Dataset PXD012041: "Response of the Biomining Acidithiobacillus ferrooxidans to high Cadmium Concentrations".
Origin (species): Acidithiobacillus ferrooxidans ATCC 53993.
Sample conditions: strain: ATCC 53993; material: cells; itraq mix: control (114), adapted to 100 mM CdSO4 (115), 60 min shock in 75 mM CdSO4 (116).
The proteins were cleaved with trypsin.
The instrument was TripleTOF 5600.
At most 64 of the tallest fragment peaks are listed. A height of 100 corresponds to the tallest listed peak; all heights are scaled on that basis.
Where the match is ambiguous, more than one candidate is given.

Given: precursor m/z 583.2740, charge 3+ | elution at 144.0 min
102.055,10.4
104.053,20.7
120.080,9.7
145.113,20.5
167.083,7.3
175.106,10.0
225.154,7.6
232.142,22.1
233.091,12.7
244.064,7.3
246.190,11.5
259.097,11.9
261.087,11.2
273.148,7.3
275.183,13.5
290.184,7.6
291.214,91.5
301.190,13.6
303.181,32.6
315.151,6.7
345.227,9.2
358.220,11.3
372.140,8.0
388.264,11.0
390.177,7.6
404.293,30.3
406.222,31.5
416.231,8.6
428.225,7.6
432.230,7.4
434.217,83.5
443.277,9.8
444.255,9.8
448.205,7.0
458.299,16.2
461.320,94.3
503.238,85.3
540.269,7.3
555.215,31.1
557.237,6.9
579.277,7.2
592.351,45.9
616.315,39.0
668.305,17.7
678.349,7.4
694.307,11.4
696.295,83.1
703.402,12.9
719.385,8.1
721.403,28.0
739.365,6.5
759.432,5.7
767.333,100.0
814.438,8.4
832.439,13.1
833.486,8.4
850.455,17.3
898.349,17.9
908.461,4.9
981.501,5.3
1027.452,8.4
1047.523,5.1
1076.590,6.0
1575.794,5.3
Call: [+144.1021]-SAMC[+45.9877]LAMEEMGLK[+144.1021] - 99%
Molecular formula: C66[13C]6H126N16[15N]2O21S5
Theoretical neutral mass: 1746.8090 Da
Explained intensity: 58%
Source protein: Glutamine synthetase (glnA, P07804)
Position in protein: 194-206
Protein's organism: Acidithiobacillus ferrooxidans
Precursor neutral mass: 1746.800 Da
Order not shown by the fragments: C4-L5
Identified fragments: [(102.055, "imm(E)"), (104.053, "imm(M)"), (232.142, "b1"), (275.183, "a2"), (291.214, "y1"), (303.181, "b2"), (404.293, "y2"), (406.222, "a3"), (434.217, "b3"), (461.320, "y3"), (592.351, "y4"), (668.305, "a5"), (696.295, "b5"), (703.402, "y5-H2O"), (721.403, "y5"), (767.333, "b6"), (832.439, "y6-H2O"), (850.455, "y6"), (981.501, "y7")]